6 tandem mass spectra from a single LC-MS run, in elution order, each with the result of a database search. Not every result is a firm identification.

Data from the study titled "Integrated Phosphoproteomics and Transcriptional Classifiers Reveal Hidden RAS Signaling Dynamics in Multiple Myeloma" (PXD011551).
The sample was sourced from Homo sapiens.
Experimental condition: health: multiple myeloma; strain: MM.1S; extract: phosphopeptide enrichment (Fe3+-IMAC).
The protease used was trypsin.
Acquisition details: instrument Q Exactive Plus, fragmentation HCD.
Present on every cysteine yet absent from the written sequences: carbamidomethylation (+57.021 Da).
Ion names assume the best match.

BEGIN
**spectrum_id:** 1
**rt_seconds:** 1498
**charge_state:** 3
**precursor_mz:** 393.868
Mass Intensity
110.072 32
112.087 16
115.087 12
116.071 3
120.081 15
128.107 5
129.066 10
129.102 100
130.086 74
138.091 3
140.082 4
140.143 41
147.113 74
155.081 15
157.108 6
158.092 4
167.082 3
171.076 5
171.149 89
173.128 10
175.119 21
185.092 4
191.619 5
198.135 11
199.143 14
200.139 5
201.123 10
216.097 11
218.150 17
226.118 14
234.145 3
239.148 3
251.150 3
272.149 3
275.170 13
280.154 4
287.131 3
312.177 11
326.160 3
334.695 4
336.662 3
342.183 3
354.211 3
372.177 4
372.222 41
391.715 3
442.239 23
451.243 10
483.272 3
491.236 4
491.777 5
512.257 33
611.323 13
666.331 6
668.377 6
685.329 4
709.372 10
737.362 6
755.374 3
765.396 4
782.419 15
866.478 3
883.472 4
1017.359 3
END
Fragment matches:
ion	m/z
y1 +K	147.11
y2 +A	218.15
y3 +G	275.17
y3^2+	138.09
y4 +P	372.22
y9^2+	491.24
b2 +VV	199.14
y1-H2O	129.10
y1-NH3	130.09
y2-H2O	200.14
y2-NH3	201.12
y4-H2O	354.21
y7-H3PO4	668.38
y7-H3PO4^2+	334.70
y8-H3PO4	782.42
y8-H3PO4^2+	391.72
y9-H3PO4	883.47
y9-H3PO4^2+	442.24
y10-H3PO4^2+	491.78
a2	171.15
int(GA)	129.07
int(PG)	155.08
int(TN)	216.10
int(PGA)	226.12
imm. R-NH3	112.09
Interpretation: VVTNARS(ph)PGAK
Assignment confidence: 99%
Monoisotopic mass: 1178.5809 Da; Stretches of unproven order: T3-S7

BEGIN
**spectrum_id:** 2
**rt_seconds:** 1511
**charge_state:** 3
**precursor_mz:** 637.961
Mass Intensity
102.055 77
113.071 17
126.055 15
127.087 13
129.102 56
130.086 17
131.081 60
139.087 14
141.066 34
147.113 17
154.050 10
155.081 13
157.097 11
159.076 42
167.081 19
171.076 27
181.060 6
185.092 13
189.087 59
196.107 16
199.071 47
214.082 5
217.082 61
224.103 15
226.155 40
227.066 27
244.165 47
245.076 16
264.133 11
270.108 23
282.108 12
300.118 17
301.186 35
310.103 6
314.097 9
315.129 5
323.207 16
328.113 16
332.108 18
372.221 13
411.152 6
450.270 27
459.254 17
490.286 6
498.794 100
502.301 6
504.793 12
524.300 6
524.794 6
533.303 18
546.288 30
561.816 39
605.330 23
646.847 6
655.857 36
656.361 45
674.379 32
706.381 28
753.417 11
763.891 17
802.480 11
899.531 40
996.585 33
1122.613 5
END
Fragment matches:
ion	m/z
y1 +K	147.11
y2 +P	244.17
y3 +G	301.19
y4 +A	372.22
y5 +S	459.25
y6 +S	546.29
y7 +K	674.38
y8 +K	802.48
y9 +P	899.53
y9^2+	450.27
y10 +P	996.59
y10^2+	498.79
b2 +AS	159.08
y1-H2O	129.10
y1-NH3	130.09
y2-H2O	226.16
y10-NH3^2+	490.29
y11-H3PO4^2+	533.30
y12-H3PO4	1122.61
y12-H3PO4^2+	561.82
y13-H3PO4^2+	605.33
y14-H3PO4^2+	655.86
y15-H3PO4^2+	706.38
y16-H3PO4^2+	763.89
b2-H2O	141.07
b3-H2O	270.11
a2	131.08
int(GP-CO)	127.09
int(GP)	155.08
int(TS-H2O)	171.08
int(TS)	189.09
int(SE-H2O)	199.07
int(SE)	217.08
int(ED-H2O)	227.07
int(ED)	245.08
int(SED-H2O)	314.10
int(PPK)	323.21
int(SED)	332.11
imm. E	102.06
y14-H3PO4^2+ M+1	656.36
Interpretation: ASEDTTSGS(ph)PPKKSSAGPK
Assignment confidence: 99%
Monoisotopic mass: 1910.8623 Da; Stretches of unproven order: A1-S2, E3-S9

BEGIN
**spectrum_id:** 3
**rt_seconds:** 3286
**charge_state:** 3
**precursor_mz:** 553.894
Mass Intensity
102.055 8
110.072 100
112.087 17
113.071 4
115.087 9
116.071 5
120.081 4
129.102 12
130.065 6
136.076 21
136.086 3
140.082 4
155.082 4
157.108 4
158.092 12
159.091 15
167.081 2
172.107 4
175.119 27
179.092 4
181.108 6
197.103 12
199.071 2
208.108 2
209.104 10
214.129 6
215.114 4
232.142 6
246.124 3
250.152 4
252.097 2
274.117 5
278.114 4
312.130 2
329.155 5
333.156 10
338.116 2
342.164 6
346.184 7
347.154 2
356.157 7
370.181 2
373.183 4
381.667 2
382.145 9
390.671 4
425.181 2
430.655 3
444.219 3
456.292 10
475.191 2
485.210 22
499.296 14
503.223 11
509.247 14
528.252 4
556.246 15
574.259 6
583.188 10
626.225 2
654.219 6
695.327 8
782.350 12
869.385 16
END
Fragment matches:
ion	m/z
y1 +R	175.12
y2 +G	232.14
y3 +N	346.18
y4 +Y	509.25
y5 +W	695.33
y6 +S	782.35
y7 +S	869.39
b2 +GR	214.13
b5 +S(ph)SD	583.19
b6 +A	654.22
y1-H2O	157.11
y1-NH3	158.09
y2-NH3	215.11
y3-NH3	329.16
b2-NH3	197.10
b4-H3PO4	370.18
b5-H3PO4	485.21
b6-H3PO4	556.25
b7-H3PO4^2+	347.15
b8-H3PO4^2+	390.67
b8-H2O^2+	430.66
a6	626.23
int(AH-CO)	181.11
int(AH)	209.10
int(SW-CO)	246.12
int(SW)	274.12
int(YN)	278.11
int(HSS)	312.13
imm. H	110.07
imm. R-NH3	112.09
imm. Y	136.08
imm. W	159.09
Interpretation: GRS(ph)SDAHSSWYNGR
Assignment confidence: 55%
Alternative assignments: GRSS(ph)DAHSSWYNGR (40%)

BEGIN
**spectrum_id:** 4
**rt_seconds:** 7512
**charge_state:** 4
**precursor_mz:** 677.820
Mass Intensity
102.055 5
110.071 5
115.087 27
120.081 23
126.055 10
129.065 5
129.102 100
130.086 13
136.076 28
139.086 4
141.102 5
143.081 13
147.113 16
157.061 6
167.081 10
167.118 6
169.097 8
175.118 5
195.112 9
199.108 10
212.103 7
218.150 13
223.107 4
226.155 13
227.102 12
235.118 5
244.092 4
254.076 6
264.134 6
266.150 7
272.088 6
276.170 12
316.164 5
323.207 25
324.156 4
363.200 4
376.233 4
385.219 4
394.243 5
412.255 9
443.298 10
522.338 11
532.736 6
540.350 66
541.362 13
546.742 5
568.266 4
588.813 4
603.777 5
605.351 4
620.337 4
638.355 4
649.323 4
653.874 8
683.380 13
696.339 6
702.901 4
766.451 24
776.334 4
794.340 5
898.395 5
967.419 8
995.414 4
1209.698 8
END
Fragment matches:
ion	m/z
y1 +K	147.11
y2 +A	218.15
y4 +PK	443.30
y5 +P	540.35
y7 +PE	766.45
y11	1209.70
y11^2+	605.35
y12^2+ +P	653.87
b2 +AA	143.08
y1-H2O	129.10
y1-NH3	130.09
b3-H3PO4	212.10
a2	115.09
int(PPA)	266.15
int(PAF)	316.16
int(PPK)	323.21
int(PEP)	324.16
int(PPPA)	363.20
int(LRD)	385.22
int(PPKA)	394.24
int(PEPPKA)	620.34
imm. E	102.06
imm. F	120.08
Interpretation: AAS(ph)SDQLRDNS(ph)PPPAFKPEPPKAK
Assignment confidence: 60%
Alternative assignments: AASS(ph)DQLRDNS(ph)PPPAFKPEPPKAK (25%); AAS(ph)S(ph)DQLRDNSPPPAFKPEPPKAK (5%)

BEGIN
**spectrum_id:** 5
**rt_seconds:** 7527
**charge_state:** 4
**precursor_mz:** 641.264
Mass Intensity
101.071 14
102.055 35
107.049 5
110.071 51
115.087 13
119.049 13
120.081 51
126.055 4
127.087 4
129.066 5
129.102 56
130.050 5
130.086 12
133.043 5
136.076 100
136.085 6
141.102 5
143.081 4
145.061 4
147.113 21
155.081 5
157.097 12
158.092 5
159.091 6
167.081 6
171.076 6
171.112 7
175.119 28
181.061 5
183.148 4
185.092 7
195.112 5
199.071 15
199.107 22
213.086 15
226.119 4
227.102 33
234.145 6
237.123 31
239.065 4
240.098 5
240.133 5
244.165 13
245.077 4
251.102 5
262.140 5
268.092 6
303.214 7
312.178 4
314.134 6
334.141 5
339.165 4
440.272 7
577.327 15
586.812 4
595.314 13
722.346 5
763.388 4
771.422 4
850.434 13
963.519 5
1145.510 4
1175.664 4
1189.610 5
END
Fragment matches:
ion	m/z
y1 +K	147.11
y2 +R	303.21
y3 +H	440.27
y4 +H	577.33
y6 +SW	850.43
y7 +I	963.52
y9 +PE	1189.61
y9^2+	595.31
y1-H2O	129.10
y1-NH3	130.09
b3-H3PO4	334.14
a2	237.12
int(SPE)	314.13
imm. E	102.06
imm. H	110.07
imm. C(cam)	133.04
imm. Y	136.08
imm. W	159.09
Interpretation: TYS(ph)ECEDGTYSPEISWHHRK
Assignment confidence: 30%
Alternative assignments: TYSECEDGTYS(ph)PEISWHHRK (30%); T(ph)YSECEDGTYSPEISWHHRK (10%); TYSECEDGTY(ph)SPEISWHHRK (10%)

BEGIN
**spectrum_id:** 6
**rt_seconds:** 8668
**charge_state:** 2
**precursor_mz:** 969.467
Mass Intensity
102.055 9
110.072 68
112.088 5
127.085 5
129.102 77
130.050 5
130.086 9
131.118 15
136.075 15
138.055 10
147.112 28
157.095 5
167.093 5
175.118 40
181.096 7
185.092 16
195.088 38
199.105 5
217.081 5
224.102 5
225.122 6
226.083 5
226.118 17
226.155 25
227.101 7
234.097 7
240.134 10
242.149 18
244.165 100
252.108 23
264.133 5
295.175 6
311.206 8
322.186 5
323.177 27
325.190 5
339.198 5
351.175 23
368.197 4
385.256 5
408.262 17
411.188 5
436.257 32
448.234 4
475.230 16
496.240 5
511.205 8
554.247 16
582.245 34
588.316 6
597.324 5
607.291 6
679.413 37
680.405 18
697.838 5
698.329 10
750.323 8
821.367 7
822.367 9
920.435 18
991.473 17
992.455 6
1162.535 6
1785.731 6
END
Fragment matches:
ion	m/z
y1 +K	147.11
y2 +P	244.17
y7	679.41
b2 +HG	195.09
b3 +G	252.11
b4 +V	351.18
b5 +C	511.21
b6 +A	582.25
b8 +PA	750.32
b9 +A	821.37
b10 +V	920.44
b11 +A	991.47
b11^2+	496.24
y1-H2O	129.10
y1-NH3	130.09
y2-H2O	226.16
b3-H2O	234.10
a2	167.09
a6	554.25
int(GV)	157.10
int(PGA)	226.12
int(APA)	240.13
int(AAV)	242.15
int(PAAV)	339.20
imm. H	110.07
Interpretation: HGGVCAPAAVATS(ph)PPGAIPK
Assignment confidence: 85%
Alternative assignments: HGGVCAPAAVAT(ph)SPPGAIPK (10%)
Monoisotopic mass: 1936.9230 Da; Stretches of unproven order: H1-G2, P7-A8, T12-S13, P14-I18